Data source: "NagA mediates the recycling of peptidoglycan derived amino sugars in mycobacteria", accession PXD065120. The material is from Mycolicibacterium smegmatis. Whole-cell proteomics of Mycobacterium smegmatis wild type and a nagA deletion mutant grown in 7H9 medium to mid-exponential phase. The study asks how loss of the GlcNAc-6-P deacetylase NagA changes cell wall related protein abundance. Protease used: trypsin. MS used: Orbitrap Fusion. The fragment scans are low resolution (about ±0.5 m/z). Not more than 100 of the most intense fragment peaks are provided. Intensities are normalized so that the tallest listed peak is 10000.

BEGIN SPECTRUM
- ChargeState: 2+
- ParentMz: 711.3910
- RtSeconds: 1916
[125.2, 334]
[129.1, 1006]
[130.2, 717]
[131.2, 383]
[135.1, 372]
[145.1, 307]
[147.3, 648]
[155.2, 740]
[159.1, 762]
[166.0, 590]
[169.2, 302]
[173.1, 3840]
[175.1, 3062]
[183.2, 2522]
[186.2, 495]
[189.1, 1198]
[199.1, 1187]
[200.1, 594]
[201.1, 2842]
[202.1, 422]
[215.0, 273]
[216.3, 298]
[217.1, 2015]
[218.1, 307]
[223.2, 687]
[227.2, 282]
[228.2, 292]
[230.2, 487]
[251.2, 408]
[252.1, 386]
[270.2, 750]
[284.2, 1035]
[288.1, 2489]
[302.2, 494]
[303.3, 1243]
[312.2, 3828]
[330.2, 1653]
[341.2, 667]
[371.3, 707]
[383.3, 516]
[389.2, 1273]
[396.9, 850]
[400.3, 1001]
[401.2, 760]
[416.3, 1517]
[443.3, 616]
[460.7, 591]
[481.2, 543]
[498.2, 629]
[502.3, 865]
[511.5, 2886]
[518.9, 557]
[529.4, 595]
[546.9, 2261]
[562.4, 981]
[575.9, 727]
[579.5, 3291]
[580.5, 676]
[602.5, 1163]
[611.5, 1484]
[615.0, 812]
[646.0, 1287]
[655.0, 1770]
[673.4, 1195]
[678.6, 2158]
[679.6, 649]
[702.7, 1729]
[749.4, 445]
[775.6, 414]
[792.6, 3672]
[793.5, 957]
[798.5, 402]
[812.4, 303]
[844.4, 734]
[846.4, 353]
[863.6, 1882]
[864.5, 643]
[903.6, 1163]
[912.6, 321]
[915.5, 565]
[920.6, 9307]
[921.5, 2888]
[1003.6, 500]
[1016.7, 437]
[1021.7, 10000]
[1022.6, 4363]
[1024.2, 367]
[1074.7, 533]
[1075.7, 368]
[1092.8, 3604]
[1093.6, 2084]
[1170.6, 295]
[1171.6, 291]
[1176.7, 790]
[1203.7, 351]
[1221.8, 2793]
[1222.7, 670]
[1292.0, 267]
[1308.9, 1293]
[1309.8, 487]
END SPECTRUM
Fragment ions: {"y1 +R": 175.1, "y2 +K": 303.3, "y3 +L": 416.3, "y4 +Y": 579.5, "y5 +V": 678.6, "y6 +N": 792.6, "y6²⁺": 396.9, "y7 +A": 863.6, "y8 +G": 920.6, "y9 +T": 1021.7, "y9²⁺": 511.5, "y10 +A": 1092.8, "y10²⁺": 546.9, "y11 +E": 1221.8, "y11²⁺": 611.5, "y12 +S": 1308.9, "y12²⁺": 655.0, "b2 +LS": 201.1, "b3 +E": 330.2, "b4 +A": 401.2, "b5 +T": 502.3, "y4-NH3": 562.4, "y6-NH3": 775.6, "y8-NH3": 903.6, "y9-H2O": 1003.6, "y10-H2O": 1074.7, "y11-H2O": 1203.7, "y12-H2O²⁺": 646.0, "b2-H2O": 183.2, "b3-H2O": 312.2, "b4-H2O": 383.3, "a2": 173.1, "a3": 302.2, "y11-H2O²⁺ or a7": 602.5, "precursor-H2O²⁺": 702.7, "y4+i": 580.5, "y5+i": 679.6, "y6+i": 793.5, "y7+i": 864.5, "y8+i": 921.5, "y9+i": 1022.6, "y10+i": 1093.6, "y11+i": 1222.7, "y12+i": 1309.8}
Assignment: LSEATGANVYLKR
Assignment confidence: 99%
Modifications: none | Elemental formula: C62H104N18O20 | Calculated monoisotopic mass: 1420.7674 Da | Precursor error: +0.0 ppm | Share of listed intensity explained: 72% | Cleavages seen: 12 of 12 | Protein's organism: Mycolicibacterium smegmatis